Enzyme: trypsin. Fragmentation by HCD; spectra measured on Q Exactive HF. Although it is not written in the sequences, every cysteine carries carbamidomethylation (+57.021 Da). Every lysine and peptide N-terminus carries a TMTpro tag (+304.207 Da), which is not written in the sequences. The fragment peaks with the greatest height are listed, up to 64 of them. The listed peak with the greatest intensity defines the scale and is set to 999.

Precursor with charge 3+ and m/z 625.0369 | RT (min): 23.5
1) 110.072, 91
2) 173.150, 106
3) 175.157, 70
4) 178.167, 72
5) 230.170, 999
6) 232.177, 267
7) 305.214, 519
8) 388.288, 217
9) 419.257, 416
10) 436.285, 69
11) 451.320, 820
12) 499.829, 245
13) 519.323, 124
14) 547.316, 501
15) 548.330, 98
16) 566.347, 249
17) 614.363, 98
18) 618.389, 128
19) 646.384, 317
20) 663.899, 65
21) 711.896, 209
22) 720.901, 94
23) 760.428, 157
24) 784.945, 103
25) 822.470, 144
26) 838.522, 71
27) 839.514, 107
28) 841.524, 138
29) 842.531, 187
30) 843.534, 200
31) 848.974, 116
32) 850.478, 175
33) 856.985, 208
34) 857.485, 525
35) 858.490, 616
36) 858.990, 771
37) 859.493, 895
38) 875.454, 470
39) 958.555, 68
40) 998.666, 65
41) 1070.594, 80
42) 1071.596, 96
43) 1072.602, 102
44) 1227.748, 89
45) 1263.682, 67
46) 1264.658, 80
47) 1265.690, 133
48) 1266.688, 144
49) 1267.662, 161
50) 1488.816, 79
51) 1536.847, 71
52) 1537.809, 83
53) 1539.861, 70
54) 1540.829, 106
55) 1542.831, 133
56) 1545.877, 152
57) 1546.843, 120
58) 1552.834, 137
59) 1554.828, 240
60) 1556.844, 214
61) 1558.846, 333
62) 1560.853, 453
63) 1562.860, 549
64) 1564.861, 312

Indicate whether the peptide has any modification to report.
No, none.

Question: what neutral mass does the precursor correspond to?
M = (m/z − 1.00728) × 3 = 1872.089 Da.

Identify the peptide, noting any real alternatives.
{"NQVNDKDK": "confident, 99%"}

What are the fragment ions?
451.320 → y1
305.214 → whole tag
547.316 → b2
875.454 → b5
419.257 → b1
646.384 → b3
566.347 → y2
499.829 → y3^2
711.896 → b7^2
760.428 → b4
618.389 → a3
519.323 → a2
614.363 → y5^2
663.899 → y6^2